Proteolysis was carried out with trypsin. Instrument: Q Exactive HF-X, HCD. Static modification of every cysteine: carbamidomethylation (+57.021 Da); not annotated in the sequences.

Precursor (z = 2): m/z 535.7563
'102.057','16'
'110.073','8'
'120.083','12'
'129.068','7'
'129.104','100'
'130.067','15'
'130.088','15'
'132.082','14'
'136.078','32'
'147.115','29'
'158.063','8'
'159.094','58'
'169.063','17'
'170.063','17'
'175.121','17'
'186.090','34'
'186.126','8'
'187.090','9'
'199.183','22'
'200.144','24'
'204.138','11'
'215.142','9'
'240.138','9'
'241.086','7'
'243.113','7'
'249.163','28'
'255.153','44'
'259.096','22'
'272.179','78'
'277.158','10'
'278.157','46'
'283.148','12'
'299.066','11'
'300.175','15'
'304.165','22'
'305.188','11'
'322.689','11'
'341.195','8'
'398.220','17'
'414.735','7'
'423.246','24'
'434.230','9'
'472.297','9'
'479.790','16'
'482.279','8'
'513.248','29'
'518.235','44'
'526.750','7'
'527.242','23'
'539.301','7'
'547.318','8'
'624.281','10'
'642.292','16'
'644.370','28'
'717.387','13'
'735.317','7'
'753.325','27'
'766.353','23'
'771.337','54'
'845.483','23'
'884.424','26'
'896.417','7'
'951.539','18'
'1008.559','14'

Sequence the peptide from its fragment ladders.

Precursor m/z 535.7563 at 2+ works out to 1069.498 Da neutral mass.

The y-ion series, read from the C-terminus, with a start of 19.018 (water plus a proton):
y1 147.115: +128.097 = K
y2 204.138: +57.023 = G
y3 341.195: +137.057 = H
y4 398.220: +57.025 = G
y5 513.248: +115.028 = a mass that would fit D
y6 642.292: +129.044 = E
y7 771.337: +129.045 = E
y8 884.424: +113.087 = L/I
Last y -> MH+ (whole peptide): 186.08 = W

So far the sequence reads WLEE(115.028 Da)GHGK, with masses in place of the unread parts. L is written for L/I.

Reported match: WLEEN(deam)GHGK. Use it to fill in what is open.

- N(deam): calculated 115.027, observed 115.028
Total: 1069.483 Da calculated, 1069.498 Da from the precursor.

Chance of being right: 99%
Peak identities: 102.057 = imm E | 110.073 = imm H | 129.104 = y1-H2O | 130.088 = y1-NH3 | 147.115 = y1 | 159.094 = imm W | 186.126 = y2-H2O | 204.138 = y2 | 272.179 = a2 | 300.175 = b2 | 341.195 = y3 | 398.220 = y4 | 513.248 = y5 | 526.750 = precursor-H2O 2+ | 527.242 = precursor-NH3 2+ | 624.281 = y6-H2O | 642.292 = y6 | 753.325 = y7-H2O | 771.337 = y7 | 884.424 = y8